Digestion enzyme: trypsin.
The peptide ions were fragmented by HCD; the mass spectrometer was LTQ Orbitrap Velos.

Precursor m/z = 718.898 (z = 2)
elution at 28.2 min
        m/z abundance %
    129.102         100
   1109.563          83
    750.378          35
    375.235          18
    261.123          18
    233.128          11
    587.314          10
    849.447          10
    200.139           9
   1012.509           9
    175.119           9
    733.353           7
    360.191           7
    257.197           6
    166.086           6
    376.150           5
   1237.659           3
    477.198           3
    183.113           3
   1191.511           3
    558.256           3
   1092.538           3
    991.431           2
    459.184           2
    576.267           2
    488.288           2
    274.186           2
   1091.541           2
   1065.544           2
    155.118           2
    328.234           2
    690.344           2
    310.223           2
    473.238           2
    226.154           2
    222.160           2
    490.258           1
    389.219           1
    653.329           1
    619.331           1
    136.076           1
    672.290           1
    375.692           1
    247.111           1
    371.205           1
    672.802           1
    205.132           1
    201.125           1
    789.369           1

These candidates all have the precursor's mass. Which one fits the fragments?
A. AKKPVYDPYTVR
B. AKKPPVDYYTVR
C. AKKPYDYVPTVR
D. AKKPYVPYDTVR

Candidate D, AKKPYVPYDTVR. Ion types: b and y; matched: 11 for A, 9 for B, 10 for C and 14 for D.

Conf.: secure
Annotation:
m/z 136.076: imm. Y
m/z 175.119: y1
m/z 183.113: b2-NH3
m/z 200.139: b2
m/z 201.125: internal-TV
m/z 226.154: internal-KP
m/z 233.128: internal-PY-CO
m/z 257.197: internal-KK
m/z 261.123: internal-PY
m/z 274.186: y2
m/z 310.223: b3-H2O
m/z 328.234: b3
m/z 360.191: internal-PYV
m/z 375.235: y3
m/z 375.692: y6 2+
m/z 376.150: internal-PYD
m/z 389.219: internal-KPY
m/z 473.238: y4-NH3
m/z 477.198: internal-PYDT
m/z 488.288: internal-KPYV
m/z 490.258: y4
m/z 576.267: internal-PYDTV
m/z 619.331: y10 2+
m/z 653.329: y5
m/z 733.353: y6-NH3
m/z 750.378: y6
m/z 849.447: y7
m/z 1012.509: y8
m/z 1091.541: y9-H2O
m/z 1092.538: y9-NH3
m/z 1109.563: y9
m/z 1237.659: y10